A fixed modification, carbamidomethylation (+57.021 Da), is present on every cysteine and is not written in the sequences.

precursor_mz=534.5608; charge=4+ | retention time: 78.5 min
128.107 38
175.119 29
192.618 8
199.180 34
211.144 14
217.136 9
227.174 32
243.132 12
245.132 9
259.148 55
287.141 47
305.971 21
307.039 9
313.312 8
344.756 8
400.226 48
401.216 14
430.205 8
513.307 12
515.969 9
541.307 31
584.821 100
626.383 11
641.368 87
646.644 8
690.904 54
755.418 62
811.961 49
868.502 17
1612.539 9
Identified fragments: {"175.12": "y1 +R", "401.22": "y3 +PE", "541.31": "y9^2", "584.82": "y10^2 +S", "641.37": "y11^2 +I", "690.90": "y12^2 +V", "755.42": "y13^2 +E", "811.96": "y14^2 +L", "868.50": "y15^2 +L", "287.14": "b2 +[Delta:H(2)C(2)]-LM[Oxidation]", "400.23": "b3 +L", "513.31": "b4 +L", "626.38": "b5 +L", "259.15": "a2", "199.18": "int(LL-CO)", "211.14": "int(LP)", "227.17": "int(LL)", "243.13": "int(LE)", "430.21": "int(SGER)"}
ID: [Delta:H(2)C(2)]-LM[Oxidation]LLLEVISGERLPKPER (probable)
PTMs: an acetaldehyde adduct on the N-terminus and oxidation on M2
Mass error: -2.0 ppm
Cleavages seen: 10 of 17
Order not fixed by the main ion series: L1-M2, G10-K15, P16-E17

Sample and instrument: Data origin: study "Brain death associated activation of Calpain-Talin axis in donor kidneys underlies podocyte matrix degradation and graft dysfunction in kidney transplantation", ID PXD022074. Species of origin: Homo sapiens. Conditions of this sample: run type: fraction series; material: kidney cortex biopsy, pooled; fraction: gel slice 07. Protein cleavage by trypsin. Acquisition was done on Q Exactive HF.